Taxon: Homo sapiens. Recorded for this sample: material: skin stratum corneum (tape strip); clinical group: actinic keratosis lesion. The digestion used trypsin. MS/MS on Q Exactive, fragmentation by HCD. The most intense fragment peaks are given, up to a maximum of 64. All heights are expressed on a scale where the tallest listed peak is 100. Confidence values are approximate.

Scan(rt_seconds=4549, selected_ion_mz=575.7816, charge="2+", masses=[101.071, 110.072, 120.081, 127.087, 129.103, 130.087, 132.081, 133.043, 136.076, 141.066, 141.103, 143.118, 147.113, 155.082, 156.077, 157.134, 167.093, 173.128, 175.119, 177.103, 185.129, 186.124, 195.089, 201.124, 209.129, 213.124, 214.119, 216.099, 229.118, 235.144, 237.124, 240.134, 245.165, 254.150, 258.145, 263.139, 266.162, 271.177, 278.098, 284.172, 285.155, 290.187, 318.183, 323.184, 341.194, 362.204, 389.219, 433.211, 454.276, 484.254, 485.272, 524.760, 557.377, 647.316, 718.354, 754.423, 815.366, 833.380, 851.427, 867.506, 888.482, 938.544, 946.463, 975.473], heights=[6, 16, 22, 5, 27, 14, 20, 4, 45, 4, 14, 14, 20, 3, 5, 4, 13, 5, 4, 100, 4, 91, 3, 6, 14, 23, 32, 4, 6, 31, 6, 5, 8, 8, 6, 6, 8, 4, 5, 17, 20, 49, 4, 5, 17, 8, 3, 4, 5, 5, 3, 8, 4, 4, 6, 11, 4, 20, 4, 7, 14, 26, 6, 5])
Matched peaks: H immonium (110.072) | F immonium (120.081) | y1-H2O (129.103) | y1-NH3 (130.087) | Y immonium (136.076) | y1 (147.113) | a1 (177.103) | y2-H2O (266.162) | y2 (284.172) | a2 (290.187) | b2 (318.183) | b3 (433.211) | y4 (484.254) | y5 (647.316) | y6 (718.354) | y7-H2O (815.366) | y7 (833.380) | y8 (946.463)
Shortlist:
#1 [+57.0215]-FLDAYAEHK	70%
Measured neutral mass: 1149.549 Da